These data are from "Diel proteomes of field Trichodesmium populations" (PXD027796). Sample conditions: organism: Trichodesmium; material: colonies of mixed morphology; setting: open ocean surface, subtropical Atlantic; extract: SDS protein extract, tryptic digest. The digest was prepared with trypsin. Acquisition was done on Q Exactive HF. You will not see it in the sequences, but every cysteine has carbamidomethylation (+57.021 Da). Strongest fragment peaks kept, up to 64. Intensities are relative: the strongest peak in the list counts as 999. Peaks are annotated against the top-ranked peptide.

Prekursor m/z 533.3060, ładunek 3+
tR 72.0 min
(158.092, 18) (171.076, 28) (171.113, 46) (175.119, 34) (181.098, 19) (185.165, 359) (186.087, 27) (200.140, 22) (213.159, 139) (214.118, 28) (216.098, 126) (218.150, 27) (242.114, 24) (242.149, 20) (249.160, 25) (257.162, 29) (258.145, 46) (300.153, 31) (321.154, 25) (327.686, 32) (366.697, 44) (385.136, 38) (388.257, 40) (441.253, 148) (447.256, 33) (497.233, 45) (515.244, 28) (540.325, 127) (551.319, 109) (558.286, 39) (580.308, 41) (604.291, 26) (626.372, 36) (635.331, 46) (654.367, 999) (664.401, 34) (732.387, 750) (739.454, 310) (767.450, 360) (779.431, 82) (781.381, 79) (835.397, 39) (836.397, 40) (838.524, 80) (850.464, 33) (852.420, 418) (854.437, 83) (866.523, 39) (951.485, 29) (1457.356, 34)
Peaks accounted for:
218.150 → y2
447.256 → y5
635.331 → y7
732.387 → y8
366.697 → y8++
441.253 → b5
540.325 → b6
654.367 → b7
327.686 → b7++
767.450 → b8
866.523 → b9
200.140 → y2-H2O
626.372 → a7
739.454 → a8
838.524 → a9
171.113 → int AV
185.165 → int IV-CO
213.159 → int IV
214.118 → int VN
242.149 → int AAV
515.244 → int PTSTGA
Best match: ARAAAVNIVPTSTGAAK
Est. probability: 99%
Could also be: none
Modifications: none
Chemical formula: C68H120N22O22
Calculated monoisotopic mass: 1596.8948 Da
Precursor error: +0.9 ppm
Matched intensity: 69%
Bond coverage: 8 of 16
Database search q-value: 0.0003
Precursor neutral mass: 1596.896 Da